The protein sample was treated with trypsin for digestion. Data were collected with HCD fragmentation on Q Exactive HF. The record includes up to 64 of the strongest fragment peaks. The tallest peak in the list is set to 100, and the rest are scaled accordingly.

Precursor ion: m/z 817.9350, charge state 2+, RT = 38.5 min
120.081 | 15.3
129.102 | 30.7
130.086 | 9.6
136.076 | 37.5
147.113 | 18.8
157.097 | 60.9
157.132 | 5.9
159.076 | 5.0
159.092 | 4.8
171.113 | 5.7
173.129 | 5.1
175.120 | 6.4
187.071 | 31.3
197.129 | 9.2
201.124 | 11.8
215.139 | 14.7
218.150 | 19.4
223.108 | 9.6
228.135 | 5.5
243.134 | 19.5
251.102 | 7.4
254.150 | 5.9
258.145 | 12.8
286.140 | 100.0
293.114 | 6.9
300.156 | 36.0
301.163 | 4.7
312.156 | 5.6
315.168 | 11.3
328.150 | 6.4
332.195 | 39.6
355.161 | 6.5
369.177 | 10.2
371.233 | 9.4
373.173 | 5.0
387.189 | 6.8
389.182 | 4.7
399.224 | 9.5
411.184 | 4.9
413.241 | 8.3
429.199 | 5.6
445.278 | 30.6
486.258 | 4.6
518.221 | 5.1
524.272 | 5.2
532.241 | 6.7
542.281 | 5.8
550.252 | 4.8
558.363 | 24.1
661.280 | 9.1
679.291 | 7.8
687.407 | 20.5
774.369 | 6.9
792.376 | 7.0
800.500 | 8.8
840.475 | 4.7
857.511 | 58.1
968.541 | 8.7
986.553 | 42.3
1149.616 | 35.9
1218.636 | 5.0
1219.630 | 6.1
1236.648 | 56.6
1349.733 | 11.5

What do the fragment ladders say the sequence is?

Precursor: m/z 817.9350; charge: 2+; neutral mass: 1633.855 Da.

With water plus a proton (19.018) as the starting point, the y ladder from the C-terminus reads:
y1 147.113: +128.095 = K
y2 218.150: +71.037 = A
y3 332.195: +114.045 = N
y4 445.278: +113.083 = L/I
y5 558.363: +113.085 = L/I
y6 687.407: +129.044 = E
y8 857.511: +170.104 = a gap that may be A + V, or G + L/I (this step gives no order)
y9 986.553: +129.042 = E
y10 1149.616: +163.063 = Y
y11 1236.648: +87.032 = S
y12 1349.733: +113.085 = L/I
The gap from the last y ion to the whole peptide (MH+) is 285.13, which corresponds to a gap that may be E + R, or V + W (this step gives no order)

b series, N-terminal residue first, counted from a proton (1.007):
b? 157.097: +156.090 = a gap that may be R, or G + V (this step gives no order)
b? 286.140: +129.043 = E
b? 399.224: +113.084 = L/I
b? 486.258: +87.034 = S

What the steps support is [gap 156.090]ELSYE[gap 170.104]ELLNAK; they leave the rest open. Read L as L or I.

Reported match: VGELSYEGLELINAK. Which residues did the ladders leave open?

Gap 156.090 -> VG (156.090)
Gap 170.104 -> GL (170.106)
Peptide mass: 1633.856 Da (calculated).

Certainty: confident
Fragment matches:
ion	m/z
a2	129.102
y1-NH3	130.086
imm(Y)	136.076
y1	147.113
b2	157.097
int. GE-CO	159.076
int. GL	171.113
int. GE	187.071
y2-NH3	201.124
int. EL-CO	215.139
y2	218.150
int. SY-CO	223.108
int. IN	228.135
int. EL	243.134
int. SY	251.102
a3	258.145
b3	286.140
int. YE	293.114
int. GEL	300.156
y3-NH3	315.168
y3	332.195
int. GELS	387.189
b4	399.224
int. GLEL	413.241
int. EGLE	429.199
y4	445.278
b5	486.258
y5	558.363
y6	687.407
y8	857.511
y9-H2O	968.541
y9	986.553
y10	1149.616
y11-H2O	1218.636
y11-NH3	1219.630
y11	1236.648
y12	1349.733